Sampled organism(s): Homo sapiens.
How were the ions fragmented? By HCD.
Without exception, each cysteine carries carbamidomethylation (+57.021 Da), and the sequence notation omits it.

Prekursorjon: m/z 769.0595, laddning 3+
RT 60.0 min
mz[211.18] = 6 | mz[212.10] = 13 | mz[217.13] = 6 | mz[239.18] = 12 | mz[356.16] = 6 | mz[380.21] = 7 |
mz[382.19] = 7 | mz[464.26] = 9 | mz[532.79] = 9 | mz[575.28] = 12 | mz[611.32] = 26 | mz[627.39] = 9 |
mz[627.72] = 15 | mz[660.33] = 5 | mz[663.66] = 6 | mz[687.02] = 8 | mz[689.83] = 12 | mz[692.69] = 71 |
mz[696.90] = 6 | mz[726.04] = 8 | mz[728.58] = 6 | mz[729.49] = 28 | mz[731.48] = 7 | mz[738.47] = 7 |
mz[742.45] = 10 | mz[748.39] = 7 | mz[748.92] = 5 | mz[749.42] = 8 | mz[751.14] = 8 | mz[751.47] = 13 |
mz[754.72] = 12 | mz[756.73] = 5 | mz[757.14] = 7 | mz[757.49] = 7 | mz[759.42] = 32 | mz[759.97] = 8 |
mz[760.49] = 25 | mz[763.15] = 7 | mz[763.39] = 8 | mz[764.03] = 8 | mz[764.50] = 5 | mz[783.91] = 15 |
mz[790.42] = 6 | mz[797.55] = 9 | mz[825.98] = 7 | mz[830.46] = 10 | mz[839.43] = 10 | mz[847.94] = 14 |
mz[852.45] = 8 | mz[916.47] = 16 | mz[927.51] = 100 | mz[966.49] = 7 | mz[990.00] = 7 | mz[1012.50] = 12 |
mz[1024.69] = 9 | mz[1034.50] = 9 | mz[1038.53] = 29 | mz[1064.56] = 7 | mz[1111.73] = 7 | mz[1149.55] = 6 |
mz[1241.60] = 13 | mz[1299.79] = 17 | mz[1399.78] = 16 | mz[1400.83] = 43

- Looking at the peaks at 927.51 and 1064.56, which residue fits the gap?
  The spacing of 137.05 matches histidine (H), whose residue mass is 137.06.

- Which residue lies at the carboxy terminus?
  The residue is arginine (R).

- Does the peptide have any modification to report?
  Yes, the following: carbamylation on the N-terminus.

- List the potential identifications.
  [Carbamyl]-SVPFHQALNGFHPAPLCTIR
Estimated confidence: near certain

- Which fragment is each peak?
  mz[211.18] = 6 unknown | mz[212.10] = 13 b2-H2O | mz[217.13] = 6 unknown | mz[239.18] = 12 unknown | mz[356.16] = 6 unknown | mz[380.21] = 7 y6++ |
mz[382.19] = 7 int PFH | mz[464.26] = 9 y8++ | mz[532.79] = 9 y9++ | mz[575.28] = 12 unknown | mz[611.32] = 26 unknown | mz[627.39] = 9 unknown |
mz[627.72] = 15 unknown | mz[660.33] = 5 unknown | mz[663.66] = 6 unknown | mz[687.02] = 8 unknown | mz[689.83] = 12 b12++ | mz[692.69] = 71 y18+++ |
mz[696.90] = 6 unknown | mz[726.04] = 8 unknown | mz[728.58] = 6 unknown | mz[729.49] = 28 unknown | mz[731.48] = 7 unknown | mz[738.47] = 7 unknown |
mz[742.45] = 10 unknown | mz[748.39] = 7 unknown | mz[748.92] = 5 unknown | mz[749.42] = 8 unknown | mz[751.14] = 8 unknown | mz[751.47] = 13 unknown |
mz[754.72] = 12 unknown | mz[756.73] = 5 unknown | mz[757.14] = 7 unknown | mz[757.49] = 7 unknown | mz[759.42] = 32 y6 | mz[759.97] = 8 unknown |
mz[760.49] = 25 unknown | mz[763.15] = 7 unknown | mz[763.39] = 8 precursor-NH3+++ | mz[764.03] = 8 unknown | mz[764.50] = 5 unknown | mz[783.91] = 15 y14++ |
mz[790.42] = 6 unknown | mz[797.55] = 9 unknown | mz[825.98] = 7 unknown | mz[830.46] = 10 y7 | mz[839.43] = 10 y15-NH3++ | mz[847.94] = 14 y15++ |
mz[852.45] = 8 unknown | mz[916.47] = 16 y16++ | mz[927.51] = 100 y8 | mz[966.49] = 7 unknown | mz[990.00] = 7 y17++ | mz[1012.50] = 12 unknown |
mz[1024.69] = 9 unknown | mz[1034.50] = 9 unknown | mz[1038.53] = 29 y18++ | mz[1064.56] = 7 y9 | mz[1111.73] = 7 unknown | mz[1149.55] = 6 unknown |
mz[1241.60] = 13 b11 | mz[1299.79] = 17 unknown | mz[1399.78] = 16 unknown | mz[1400.83] = 43 unknown